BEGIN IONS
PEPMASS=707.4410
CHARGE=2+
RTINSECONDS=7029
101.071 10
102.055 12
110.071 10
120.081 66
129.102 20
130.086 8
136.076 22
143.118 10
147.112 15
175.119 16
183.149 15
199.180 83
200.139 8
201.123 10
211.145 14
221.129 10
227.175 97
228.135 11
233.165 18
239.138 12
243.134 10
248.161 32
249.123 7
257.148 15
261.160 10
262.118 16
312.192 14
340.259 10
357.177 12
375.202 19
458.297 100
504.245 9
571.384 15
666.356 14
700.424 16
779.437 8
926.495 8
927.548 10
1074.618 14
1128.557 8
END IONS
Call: ILIFNIEIPITK
P(correct): 0.99
Modifications: none | Calculated monoisotopic mass: 1412.8643 Da | Error: +2.2 ppm | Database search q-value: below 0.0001 | Stretches of unproven order: N5-I6, P9-I10
Assignments:
102.055	E immonium
120.081	F immonium
129.102	y1-H2O
130.086	y1-NH3
147.112	y1
183.149	int(IP-CO)
199.180	a2
200.139	int(NI-CO)
211.145	int(IP)
227.175	b2
228.135	int(NI)
233.165	int(IF-CO)
243.134	int(IE)
248.161	y2
261.160	int(IF)
262.118	int(FN)
312.192	int(PIT)
340.259	b3
357.177	int(NIE)
375.202	int(IFN)
458.297	y4
504.245	int(FNIE)
571.384	y5
700.424	y6
927.548	y8
1074.618	y9

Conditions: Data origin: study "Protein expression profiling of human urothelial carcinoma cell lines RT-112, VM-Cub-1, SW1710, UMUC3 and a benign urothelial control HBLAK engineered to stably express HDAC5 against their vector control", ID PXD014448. Derived from Homo sapiens. Experimental condition: strain: UM-UC-3; material: cultured cells; genotype: empty vector control; health: urothelial carcinoma; medium: DMEM GlutaMAX with 10% fetal calf serum. The enzyme used for digestion was trypsin. Recorded with HCD fragmentation (instrument: Q Exactive).